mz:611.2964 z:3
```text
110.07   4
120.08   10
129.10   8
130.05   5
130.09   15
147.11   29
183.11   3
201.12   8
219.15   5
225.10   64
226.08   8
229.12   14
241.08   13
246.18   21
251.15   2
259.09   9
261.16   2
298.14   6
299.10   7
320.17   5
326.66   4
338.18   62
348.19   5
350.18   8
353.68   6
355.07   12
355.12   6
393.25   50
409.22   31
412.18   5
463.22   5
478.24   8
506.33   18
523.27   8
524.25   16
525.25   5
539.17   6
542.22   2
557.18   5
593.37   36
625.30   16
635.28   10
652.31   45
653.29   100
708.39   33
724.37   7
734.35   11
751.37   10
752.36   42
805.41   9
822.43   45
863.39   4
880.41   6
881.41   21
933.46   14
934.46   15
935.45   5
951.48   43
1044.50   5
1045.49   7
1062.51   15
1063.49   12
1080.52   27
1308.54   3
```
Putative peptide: SHIAN[Deamidated]EVEENDSIFVK [98%]
Modified residues: deamidation on N5 | Elemental formula: C79H122N20O30 | Precursor mass error: +2.1 ppm | Intensity explained: 80% | Bond coverage: 13 of 15 | Taxon: Homo sapiens | Order not fixed by the main ion series: S1-H2, N5-E6
Interpreted peaks: y1+ at 147.11, y2+ at 246.18, y3+ at 393.25, y4+ at 506.33, y5+ at 593.37, y6+ at 708.39, y7+ at 822.43, y8+ at 951.48, y9+ at 1080.52, b2+ at 225.10, b3+ at 338.18, b4+ at 409.22, b6+ at 653.29, b7+ at 752.36, b8+ at 881.41, y1-H2O+ at 129.10, y1-NH3+ at 130.09, y7-NH3+ at 805.41, y8-H2O+ at 933.46, y8-NH3+ at 934.46, y9-H2O+ at 1062.51, y9-NH3+ at 1063.49, b3-H2O+ at 320.17, b6-H2O+ at 635.28, b7-H2O+ at 734.35, b8-H2O+ at 863.39, b12-H2O+ at 1308.54, a6+ at 625.30, int SI-H2O at 183.11, int SI at 201.12, int EV at 229.12, int EE-H2O at 241.08, int HI at 251.15, int EE at 259.09, int IF at 261.16, int SIF at 348.19, int DSIF at 463.22, imm H at 110.07, imm F at 120.08

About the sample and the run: Sample: Homo sapiens. The sample was digested using trypsin. The method of fragmentation was HCD.